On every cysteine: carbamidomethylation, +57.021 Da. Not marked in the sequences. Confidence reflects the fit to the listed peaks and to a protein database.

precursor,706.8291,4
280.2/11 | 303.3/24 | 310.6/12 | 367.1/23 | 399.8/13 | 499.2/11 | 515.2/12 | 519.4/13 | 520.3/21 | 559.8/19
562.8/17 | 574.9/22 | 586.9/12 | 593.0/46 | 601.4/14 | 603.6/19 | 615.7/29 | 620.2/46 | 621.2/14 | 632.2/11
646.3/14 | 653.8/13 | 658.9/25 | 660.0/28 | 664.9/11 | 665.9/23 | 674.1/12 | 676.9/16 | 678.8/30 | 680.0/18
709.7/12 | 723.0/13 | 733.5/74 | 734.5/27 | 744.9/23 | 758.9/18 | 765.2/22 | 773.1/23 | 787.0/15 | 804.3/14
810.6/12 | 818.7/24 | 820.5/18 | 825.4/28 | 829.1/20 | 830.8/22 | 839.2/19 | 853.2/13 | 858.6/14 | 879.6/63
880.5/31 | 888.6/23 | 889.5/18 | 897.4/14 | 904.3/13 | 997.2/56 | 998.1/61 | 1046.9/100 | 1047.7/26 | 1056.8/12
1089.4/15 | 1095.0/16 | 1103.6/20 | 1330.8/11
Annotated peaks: [(303.3, "y2"), (519.4, "y4"), (593.0, "b15^3+"), (620.2, "y5"), (621.2, "y5 isotope"), (733.5, "y6"), (734.5, "y6 isotope"), (773.1, "b13^2+"), (804.3, "y20^3+"), (853.2, "b14^2+"), (879.6, "y15^2+"), (888.6, "b15^2+"), (997.2, "b17^2+"), (1046.9, "b18^2+")]
Proposed peptide: LGEDHKQCVPHDQCACGVLTSEKR (confidence 0.99)
Modifications: only the fixed ones
Molecular formula: C114H186N38O40S3
Precursor error: +0.8 ppm
Share of listed intensity explained: 37%
Backbone bonds with an ion: 10 of 23
Protein match: Vitamin K-dependent protein Z (PROZ, P22891)
Residues: 158-181
Species: Homo sapiens
Measured neutral mass: 2823.287 Da

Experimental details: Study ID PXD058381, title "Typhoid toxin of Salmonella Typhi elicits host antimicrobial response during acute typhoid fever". The sample derives from Homo sapiens. Plasma immunodepleted of 14 abundant proteins (MARS-14), acetone precipitated, S-Trap trypsin digestion; nanoLC (125 min gradient, C18) on Orbitrap Elite, label-free quantification with MaxQuant. Recorded for this sample: material: blood plasma, immunodepleted of 14 abundant proteins. Proteins were digested with trypsin. MS/MS on LTQ Orbitrap Elite, fragmentation by CID. Fragments were measured at unit resolution, so match them within 0.5 m/z.